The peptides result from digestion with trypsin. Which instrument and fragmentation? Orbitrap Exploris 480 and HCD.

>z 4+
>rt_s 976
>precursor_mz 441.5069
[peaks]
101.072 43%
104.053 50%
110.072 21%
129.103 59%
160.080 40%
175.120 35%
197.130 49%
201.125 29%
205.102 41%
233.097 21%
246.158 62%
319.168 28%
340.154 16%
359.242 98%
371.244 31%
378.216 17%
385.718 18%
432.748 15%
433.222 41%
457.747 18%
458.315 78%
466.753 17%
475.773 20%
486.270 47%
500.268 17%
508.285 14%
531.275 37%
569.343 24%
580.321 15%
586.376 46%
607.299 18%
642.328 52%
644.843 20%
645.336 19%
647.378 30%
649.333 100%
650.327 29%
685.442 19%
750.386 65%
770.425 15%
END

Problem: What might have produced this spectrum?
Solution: QLDLTNKHQVQVIAR
Estimated probability: 99%

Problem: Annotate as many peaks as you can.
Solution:
y3	359.242
y4	458.315
y2	246.158
y5	586.376
a1	101.072
b9-NH3++	531.275
y1	175.120
y11++	647.378
y5-NH3	569.343
imm H	110.072
b11-NH3++	644.843
y6	685.442
b8-H2O++	466.753
b3-NH3	340.154
b10-H2O++	580.321
Likely also present: MTYDVPR (2+), giving b2 233.097, y3 371.244, y4 486.270, y5 649.333, y6 750.386